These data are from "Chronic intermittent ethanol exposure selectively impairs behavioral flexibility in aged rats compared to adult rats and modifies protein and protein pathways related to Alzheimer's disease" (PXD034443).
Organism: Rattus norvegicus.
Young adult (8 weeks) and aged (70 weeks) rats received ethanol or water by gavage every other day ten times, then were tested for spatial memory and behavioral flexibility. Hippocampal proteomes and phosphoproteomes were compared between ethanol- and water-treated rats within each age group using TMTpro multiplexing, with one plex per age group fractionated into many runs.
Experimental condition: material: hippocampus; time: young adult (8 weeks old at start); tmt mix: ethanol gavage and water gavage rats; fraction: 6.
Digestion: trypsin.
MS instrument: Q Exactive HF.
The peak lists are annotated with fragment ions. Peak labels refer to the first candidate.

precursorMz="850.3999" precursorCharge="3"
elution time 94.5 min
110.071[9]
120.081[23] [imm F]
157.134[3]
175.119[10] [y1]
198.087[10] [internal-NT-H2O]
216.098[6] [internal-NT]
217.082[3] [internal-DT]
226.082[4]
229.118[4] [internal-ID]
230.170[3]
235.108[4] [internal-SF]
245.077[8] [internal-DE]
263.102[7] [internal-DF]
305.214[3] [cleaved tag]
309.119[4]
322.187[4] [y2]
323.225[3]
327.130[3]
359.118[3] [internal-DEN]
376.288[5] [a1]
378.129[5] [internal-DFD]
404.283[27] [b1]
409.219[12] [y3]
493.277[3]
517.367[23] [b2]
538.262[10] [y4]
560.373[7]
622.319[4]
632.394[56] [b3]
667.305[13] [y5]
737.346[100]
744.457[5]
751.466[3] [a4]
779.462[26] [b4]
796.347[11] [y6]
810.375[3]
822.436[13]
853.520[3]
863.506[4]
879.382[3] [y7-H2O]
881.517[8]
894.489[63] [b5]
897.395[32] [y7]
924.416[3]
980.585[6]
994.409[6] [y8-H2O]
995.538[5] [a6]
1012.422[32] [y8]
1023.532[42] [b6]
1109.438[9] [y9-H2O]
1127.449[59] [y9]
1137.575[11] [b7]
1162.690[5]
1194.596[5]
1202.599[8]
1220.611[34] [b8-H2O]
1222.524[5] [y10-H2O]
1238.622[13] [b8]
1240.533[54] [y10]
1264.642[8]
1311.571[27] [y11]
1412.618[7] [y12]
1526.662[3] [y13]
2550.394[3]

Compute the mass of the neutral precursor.
From (m/z − 1.00728) × 3 we get 2548.178 Da.

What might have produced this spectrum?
{"(+304.21)-VIDFDENTALDDTEEESFR": "99%"}

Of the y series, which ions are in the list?
y1, y2, y3, y4, y5, y6, y7, y8, y9, y10, y11, y12 and y13.

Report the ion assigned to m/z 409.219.
Ion y3 is the peak at m/z 409.219: the last 3 residues (SFR), charge 1+.